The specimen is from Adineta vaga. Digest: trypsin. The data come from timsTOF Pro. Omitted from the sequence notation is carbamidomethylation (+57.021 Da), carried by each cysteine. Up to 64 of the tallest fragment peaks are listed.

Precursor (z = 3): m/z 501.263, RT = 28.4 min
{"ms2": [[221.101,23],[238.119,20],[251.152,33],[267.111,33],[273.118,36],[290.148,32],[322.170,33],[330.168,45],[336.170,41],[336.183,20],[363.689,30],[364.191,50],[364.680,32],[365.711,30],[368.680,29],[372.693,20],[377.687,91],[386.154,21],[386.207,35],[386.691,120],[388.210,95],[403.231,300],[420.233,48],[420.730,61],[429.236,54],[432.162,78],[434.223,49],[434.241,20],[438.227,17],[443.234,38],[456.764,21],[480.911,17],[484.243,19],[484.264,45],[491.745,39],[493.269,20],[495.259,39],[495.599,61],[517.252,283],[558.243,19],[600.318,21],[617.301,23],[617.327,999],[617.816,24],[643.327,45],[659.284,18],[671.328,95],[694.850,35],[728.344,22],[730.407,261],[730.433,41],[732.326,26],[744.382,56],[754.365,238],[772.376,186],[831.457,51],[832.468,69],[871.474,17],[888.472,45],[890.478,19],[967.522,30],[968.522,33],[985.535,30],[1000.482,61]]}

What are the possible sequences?
1. LHHEPGTLDVIDR 99%

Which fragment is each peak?
| m/z | ion |
|---|---|
| 290.148 | y2 |
| 403.231 | y3 |
| 617.327 | y5 |
| 730.407 | y6 |
| 365.711 | y6(2+) |
| 831.457 | y7 |
| 888.472 | y8 |
| 985.535 | y9 |
| 493.269 | y9(2+) |
| 694.850 | y12(2+) |
| 251.152 | b2 |
| 388.210 | b3 |
| 517.252 | b4 |
| 671.328 | b6 |
| 336.170 | b6(2+) |
| 772.376 | b7 |
| 386.691 | b7(2+) |
| 443.234 | b8(2+) |
| 1000.482 | b9 |
| 273.118 | y2-17 |
| 386.207 | y3-17 |
| 967.522 | y9-18 |
| 484.264 | y9-18(2+) |
| 617.816 | y11-17(2+) |
| 754.365 | b7-18 |
| 377.687 | b7-18(2+) |
| 434.223 | b8-18(2+) |
| 491.745 | b9-18(2+) |
| 744.382 | a7 |
| 495.259 | prec-18(3+) |
| 267.111 | internal HE |
| 330.168 | internal TLD |
| 429.236 | internal TLDV |
| 484.243 | internal PGTLD |
| 968.522 | y9-18 M+1 |

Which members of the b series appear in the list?
b2, b3, b4, b6, b7, b8 and b9.

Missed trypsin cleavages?
No missed sites.